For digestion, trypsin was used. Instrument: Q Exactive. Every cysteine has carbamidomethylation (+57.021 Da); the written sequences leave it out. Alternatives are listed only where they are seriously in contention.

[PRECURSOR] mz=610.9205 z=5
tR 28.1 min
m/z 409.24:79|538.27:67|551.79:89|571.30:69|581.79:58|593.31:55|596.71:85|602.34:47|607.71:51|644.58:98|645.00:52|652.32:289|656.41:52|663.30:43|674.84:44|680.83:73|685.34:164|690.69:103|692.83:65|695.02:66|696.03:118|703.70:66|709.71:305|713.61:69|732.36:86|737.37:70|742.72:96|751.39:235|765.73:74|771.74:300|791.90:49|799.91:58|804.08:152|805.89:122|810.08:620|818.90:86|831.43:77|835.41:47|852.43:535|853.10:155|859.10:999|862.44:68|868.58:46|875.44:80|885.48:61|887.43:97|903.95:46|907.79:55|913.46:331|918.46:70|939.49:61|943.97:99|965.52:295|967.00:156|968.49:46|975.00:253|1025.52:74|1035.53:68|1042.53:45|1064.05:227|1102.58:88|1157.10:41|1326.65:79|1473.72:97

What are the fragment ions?
- y4, 538.27
- y9²⁺, 551.79
- y25⁵⁺, 596.71
- y5, 652.32
- y17³⁺, 690.69
- b18³⁺, 696.03
- y18³⁺, 709.71
- y19³⁺, 742.72
- y6, 751.39
- y20³⁺, 771.74
- y21³⁺, 810.08
- y7-NH3, 835.41
- y7, 852.43
- y22³⁺, 859.10
- y15²⁺, 885.48
- y23³⁺, 913.46
- b16²⁺, 918.46
- y8, 965.52
- y16²⁺, 967.00
- b17²⁺, 975.00
- y17²⁺, 1035.53
- y18²⁺, 1064.05
- y9, 1102.58
- y20²⁺, 1157.10

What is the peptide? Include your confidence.
#1 AKLYFDSVGHYSRPDVLHLTVNEHPR | 0.99